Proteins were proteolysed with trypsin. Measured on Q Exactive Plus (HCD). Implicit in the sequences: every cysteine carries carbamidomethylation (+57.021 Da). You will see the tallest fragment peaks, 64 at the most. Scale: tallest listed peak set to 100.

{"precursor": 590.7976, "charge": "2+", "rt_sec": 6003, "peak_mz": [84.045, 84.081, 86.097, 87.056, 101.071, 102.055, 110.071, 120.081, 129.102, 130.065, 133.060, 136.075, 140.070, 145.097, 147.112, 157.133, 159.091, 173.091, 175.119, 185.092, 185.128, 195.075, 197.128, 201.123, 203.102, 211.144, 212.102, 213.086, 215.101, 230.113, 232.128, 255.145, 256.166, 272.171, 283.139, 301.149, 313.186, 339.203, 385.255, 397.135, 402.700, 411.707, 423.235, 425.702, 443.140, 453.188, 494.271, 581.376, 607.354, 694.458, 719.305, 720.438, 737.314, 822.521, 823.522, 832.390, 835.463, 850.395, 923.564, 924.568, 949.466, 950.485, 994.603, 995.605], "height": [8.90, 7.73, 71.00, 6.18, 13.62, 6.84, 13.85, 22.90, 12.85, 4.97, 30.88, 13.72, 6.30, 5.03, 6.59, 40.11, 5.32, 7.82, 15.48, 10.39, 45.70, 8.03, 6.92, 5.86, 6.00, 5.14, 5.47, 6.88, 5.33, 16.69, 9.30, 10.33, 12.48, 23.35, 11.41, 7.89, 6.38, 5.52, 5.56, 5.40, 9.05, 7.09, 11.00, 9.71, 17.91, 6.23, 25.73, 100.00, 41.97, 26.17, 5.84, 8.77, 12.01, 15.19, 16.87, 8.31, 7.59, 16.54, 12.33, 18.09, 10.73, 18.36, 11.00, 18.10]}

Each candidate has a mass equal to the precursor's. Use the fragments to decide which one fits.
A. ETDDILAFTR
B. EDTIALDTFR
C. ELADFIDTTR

(A)

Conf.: near certain
Peak assignments:
  175.119 y1
  423.235 y3
  494.271 y4
  607.354 y5
  720.438 y6
  835.463 y7
  950.485 y8
  213.086 b2-H2O
  443.140 b4-H2O
  102.055 a1
  203.102 a2
  84.045 imm(E-H2O)
  86.097 imm(L/I)
  120.081 imm(F)
Probable co-eluting peptide: ALATQLPVIPR [z=2] - b2 185.128, b3 256.166, y2 272.171, y3 385.255, y5 581.376, y6 694.458, y7 822.521, y8 923.564, y9 994.603